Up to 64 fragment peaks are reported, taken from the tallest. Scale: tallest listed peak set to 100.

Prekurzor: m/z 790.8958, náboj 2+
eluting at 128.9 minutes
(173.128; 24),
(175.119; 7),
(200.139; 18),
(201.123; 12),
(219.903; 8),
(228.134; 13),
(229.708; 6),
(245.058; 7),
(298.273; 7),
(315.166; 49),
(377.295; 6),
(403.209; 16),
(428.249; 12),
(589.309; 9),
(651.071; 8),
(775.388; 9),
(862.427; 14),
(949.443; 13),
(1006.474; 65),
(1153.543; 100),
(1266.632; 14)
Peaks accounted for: 173.128 is a(2), 175.119 is y(1), 200.139 is int. NL-CO, 201.123 is b(2), 228.134 is int. NL, 315.166 is b(3), 428.249 is b(4), 1153.543 is y(10), 1266.632 is y(11)
Top candidate: LSNLTEGM(ox)LRGMSR
ID confidence: weak, 45%
Other candidates: LSNLTEGMLRGM(ox)SR (weak, 40%)
Localization is not certain.
Organism: Homo sapiens
Neutral mass: 1579.777 Da

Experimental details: The sample material stems from Homo sapiens. Sample conditions: material: retinal pigment epithelium, organelle-enriched fraction; clinical group: no AMD (Minnesota Grading System stage 1). Digestion protease: trypsin. Acquisition was done on Orbitrap Fusion Lumos.